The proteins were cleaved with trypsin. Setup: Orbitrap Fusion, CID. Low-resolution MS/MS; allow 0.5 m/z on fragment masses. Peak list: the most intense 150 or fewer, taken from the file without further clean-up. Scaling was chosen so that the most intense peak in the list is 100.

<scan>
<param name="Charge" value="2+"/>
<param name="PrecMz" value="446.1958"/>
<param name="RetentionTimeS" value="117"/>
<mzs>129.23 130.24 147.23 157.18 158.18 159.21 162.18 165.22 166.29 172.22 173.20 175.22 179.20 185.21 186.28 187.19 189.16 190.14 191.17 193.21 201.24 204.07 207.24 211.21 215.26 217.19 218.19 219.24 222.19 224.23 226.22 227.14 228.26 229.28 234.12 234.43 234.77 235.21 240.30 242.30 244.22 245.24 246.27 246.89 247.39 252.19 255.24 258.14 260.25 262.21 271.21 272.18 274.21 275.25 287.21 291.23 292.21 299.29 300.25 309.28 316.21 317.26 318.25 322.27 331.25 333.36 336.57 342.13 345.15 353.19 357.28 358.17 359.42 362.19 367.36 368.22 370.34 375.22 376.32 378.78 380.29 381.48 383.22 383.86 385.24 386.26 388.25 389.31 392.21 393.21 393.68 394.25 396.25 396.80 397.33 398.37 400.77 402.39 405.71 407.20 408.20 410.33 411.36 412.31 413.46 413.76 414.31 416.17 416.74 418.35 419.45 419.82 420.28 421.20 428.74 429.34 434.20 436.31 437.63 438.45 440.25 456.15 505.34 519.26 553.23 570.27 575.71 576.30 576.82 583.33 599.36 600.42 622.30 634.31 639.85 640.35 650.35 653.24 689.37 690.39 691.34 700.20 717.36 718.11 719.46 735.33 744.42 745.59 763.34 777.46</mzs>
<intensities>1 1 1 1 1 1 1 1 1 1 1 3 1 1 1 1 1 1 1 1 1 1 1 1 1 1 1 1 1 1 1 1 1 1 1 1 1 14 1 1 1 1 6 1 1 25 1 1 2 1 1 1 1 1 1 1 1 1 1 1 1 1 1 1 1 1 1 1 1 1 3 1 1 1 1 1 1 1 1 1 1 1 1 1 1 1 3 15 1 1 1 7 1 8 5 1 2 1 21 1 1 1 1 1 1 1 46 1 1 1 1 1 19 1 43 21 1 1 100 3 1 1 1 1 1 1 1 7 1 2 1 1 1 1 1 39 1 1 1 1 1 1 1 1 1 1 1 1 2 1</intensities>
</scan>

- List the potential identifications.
  * NHGM[+15.9949]NFR (prob. 0.99)

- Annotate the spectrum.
  175.22: y1; 583.33: y4; 640.35: y5; 389.31: y6++; 252.19: b2; 235.21: b2-NH3; 437.63: precursor-H2O++

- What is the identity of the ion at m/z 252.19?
  Ion: b2. m/z: 252.19. Corresponds to the first 2 residues (NH), charge 1+.

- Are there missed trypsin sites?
  None were missed.